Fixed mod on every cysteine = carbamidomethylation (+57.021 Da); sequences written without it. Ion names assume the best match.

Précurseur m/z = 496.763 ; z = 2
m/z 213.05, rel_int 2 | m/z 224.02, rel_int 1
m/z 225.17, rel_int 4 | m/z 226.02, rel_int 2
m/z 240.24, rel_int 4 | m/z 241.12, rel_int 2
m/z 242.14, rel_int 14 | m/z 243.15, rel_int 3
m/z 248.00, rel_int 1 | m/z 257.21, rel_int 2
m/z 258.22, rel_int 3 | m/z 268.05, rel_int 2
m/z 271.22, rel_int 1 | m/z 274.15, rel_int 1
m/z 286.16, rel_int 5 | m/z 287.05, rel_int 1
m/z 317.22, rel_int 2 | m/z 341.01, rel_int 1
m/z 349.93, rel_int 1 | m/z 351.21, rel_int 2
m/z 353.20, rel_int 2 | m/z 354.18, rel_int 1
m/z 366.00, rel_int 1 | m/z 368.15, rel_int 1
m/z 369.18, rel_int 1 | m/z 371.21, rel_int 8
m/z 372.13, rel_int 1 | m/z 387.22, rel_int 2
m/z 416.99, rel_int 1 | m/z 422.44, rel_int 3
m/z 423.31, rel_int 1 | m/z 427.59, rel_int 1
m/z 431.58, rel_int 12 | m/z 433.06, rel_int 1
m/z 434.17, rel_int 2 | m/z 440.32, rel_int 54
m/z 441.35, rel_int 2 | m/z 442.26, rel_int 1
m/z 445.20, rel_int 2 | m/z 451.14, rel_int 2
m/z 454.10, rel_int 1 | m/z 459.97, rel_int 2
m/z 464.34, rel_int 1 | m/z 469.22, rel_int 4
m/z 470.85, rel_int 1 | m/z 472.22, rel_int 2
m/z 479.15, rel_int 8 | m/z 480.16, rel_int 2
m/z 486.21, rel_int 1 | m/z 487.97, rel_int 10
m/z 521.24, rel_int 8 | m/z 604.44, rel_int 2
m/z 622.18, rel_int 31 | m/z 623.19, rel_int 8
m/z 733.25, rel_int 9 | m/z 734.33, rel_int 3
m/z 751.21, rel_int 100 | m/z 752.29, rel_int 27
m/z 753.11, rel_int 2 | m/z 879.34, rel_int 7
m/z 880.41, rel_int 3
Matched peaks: [(434.17, "y3"), (521.24, "y4"), (622.18, "y5"), (751.21, "y6"), (879.34, "y7"), (440.32, "y7++"), (242.14, "b2"), (371.21, "b3"), (472.22, "b4"), (733.25, "y6-H2O"), (225.17, "b2-NH3"), (353.20, "b3-H2O"), (431.58, "y7-H2O++ or y7-NH3++"), (487.97, "prec-H2O++"), (372.13, "b3 isotope"), (623.19, "y5 isotope"), (752.29, "y6 isotope"), (880.41, "y7 isotope")]
Peptide: IKETSCVR
How sure: 0.99
Modifications: only the fixed ones
Formula: C40H73N13O14S
Matched intensity: 79%
Organism: Bacillus subtilis

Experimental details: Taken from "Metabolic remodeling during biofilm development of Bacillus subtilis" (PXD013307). Taxonomy: Bacillus subtilis subsp. subtilis NCIB 3610 = ATCC 6051 = DSM 10. Experimental condition: strain: NCIB 3610; material: pellicle biofilm cells; time: 28 h. Proteins were cut into peptides with trypsin. The spectra were recorded with HCD fragmentation. Low-resolution MS/MS; allow 0.5 m/z on fragment masses.